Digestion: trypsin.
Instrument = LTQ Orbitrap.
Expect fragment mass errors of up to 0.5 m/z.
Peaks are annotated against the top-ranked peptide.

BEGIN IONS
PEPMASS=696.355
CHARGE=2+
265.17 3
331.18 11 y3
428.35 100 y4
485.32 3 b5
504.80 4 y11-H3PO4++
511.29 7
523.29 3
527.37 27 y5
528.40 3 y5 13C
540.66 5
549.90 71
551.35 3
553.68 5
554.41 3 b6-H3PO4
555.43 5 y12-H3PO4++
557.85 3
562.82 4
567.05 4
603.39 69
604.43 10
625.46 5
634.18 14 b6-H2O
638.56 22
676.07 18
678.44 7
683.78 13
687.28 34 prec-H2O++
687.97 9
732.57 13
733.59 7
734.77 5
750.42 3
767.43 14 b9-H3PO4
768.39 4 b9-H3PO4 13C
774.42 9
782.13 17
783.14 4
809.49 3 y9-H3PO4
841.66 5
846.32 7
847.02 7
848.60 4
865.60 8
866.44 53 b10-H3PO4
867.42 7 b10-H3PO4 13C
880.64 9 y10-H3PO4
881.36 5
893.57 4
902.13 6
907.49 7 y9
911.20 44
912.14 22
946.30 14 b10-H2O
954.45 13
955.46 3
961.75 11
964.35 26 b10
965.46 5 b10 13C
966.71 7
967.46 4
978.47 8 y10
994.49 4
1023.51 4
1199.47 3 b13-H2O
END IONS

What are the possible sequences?
LATQAS(ph)GGVVPGVR
How sure: near certain

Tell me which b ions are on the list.
b5 and b10.

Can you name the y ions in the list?
y3, y4, y5, y9 and y10.